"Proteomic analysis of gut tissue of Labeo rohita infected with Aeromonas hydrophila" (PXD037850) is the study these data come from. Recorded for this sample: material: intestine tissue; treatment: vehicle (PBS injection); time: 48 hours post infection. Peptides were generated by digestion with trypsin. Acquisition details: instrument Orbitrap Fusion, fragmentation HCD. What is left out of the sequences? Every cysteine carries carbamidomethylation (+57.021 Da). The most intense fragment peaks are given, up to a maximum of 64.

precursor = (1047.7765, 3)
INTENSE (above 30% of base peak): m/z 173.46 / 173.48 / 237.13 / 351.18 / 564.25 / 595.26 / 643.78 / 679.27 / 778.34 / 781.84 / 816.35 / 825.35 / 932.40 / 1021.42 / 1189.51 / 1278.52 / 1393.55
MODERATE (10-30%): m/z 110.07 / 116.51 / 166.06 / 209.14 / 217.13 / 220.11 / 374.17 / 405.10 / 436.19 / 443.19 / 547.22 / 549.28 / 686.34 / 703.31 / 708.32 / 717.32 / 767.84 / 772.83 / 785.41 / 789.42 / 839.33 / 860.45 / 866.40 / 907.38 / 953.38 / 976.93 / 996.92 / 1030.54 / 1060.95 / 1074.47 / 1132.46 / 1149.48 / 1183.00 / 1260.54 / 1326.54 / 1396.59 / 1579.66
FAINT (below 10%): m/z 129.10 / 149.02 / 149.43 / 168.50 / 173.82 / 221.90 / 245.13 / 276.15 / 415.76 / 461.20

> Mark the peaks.
y2 276.15; y3 436.19; y4 564.25; y5 679.27; y6 778.34; y7 907.38; y8 1021.42; y9 1149.48; y10 1278.52; y11 1393.55; y13 1579.66; b2 237.13; b3 351.18; b5 549.28; b6 686.34; b7 785.41; b9 1074.47; b10 1189.51; b10^2 595.26; b11^2 643.78; b12^2 717.32; b13^2 781.84; b14^2 825.35; b16^2 932.40; b17^2 996.92; b18^2 1060.95; y1-H2O 129.10; y4-NH3 547.22; y9-NH3 1132.46; b12-H2O^2 708.32; b13-H2O^2 772.83; b14-H2O^2 816.35; a2 209.14; int. PF-CO 217.13; int. PF 245.13; int. PFE 374.17; int. PFES 461.20; immonium H 110.07

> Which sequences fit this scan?
VHNPTHVCEDPFESVDEQNEVDQCEK
Confidence: almost certain, 99%

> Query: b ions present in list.
b2, b3, b5, b6, b7, b9, b10, b11, b12, b13, b14, b16, b17 and b18.